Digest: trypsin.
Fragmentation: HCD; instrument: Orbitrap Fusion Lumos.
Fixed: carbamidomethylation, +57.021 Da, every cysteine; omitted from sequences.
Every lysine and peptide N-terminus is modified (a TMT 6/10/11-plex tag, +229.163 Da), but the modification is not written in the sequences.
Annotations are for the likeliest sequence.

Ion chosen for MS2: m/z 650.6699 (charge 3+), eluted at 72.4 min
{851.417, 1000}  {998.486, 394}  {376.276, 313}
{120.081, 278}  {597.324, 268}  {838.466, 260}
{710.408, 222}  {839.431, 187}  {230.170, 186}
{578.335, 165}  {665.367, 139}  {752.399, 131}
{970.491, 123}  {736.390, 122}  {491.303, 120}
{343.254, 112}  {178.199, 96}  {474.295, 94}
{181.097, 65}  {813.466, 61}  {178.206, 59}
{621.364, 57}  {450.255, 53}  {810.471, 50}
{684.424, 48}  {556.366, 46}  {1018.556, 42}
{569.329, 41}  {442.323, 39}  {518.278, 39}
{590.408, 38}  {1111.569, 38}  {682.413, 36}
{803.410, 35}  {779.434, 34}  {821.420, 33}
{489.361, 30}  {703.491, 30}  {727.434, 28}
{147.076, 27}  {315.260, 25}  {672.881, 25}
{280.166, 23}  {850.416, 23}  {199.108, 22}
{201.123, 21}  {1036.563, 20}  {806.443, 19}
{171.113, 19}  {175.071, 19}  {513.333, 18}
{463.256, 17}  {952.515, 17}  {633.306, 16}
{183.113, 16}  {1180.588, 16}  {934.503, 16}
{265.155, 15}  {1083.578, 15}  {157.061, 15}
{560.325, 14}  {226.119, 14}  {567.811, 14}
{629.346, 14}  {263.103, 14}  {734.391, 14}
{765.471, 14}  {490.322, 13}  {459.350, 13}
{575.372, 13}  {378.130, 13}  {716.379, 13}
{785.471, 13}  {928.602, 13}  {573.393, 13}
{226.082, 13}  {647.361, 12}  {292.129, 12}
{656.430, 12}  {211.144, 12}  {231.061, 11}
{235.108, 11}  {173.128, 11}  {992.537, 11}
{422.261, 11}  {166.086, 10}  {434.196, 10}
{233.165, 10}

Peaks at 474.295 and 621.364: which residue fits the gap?
Measured gap 147.069 versus residue mass 147.068: a match to phenylalanine (F).

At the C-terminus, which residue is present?
Lysine, K.

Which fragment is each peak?
851.417 b5, 998.486 b6, 376.276 y1, 120.081 imm F, 839.431 y6, 230.170 intact tag, 578.335 y3, 665.367 y4, 752.399 y5, 970.491 a6, 736.390 b4, 491.303 y2, 343.254 b1, 474.295 b2, 621.364 b3, 1111.569 b7, 821.420 y6-H2O, 147.076 internal SS-CO, 315.260 a1, 201.123 internal LS, 175.071 internal SS, 952.515 y7, 183.113 internal LS-H2O, 1180.588 b8-H2O, 934.503 y7-H2O, 1083.578 a7, 157.061 internal SS-H2O, 560.325 y3-H2O, 263.103 internal FN[Deamidated], 734.391 y5-H2O, 378.130 internal FN[Deamidated]D, 647.361 y4-H2O, 231.061 internal N[Deamidated]D, 235.108 internal FN[Deamidated]-CO, 173.128 internal LS-CO

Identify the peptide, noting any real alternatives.
  LMFN[Deamidated]DFLSSSSDK: 0.99

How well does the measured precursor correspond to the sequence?
+1.1 ppm, based on a calculated m/z of 650.6692.

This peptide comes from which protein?
Hydroxymethylglutaryl-CoA synthase, mitochondrial (Hmgcs2, P54869), residues 315 to 327.

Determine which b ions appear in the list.
b1, b2, b3, b4, b5, b6 and b7.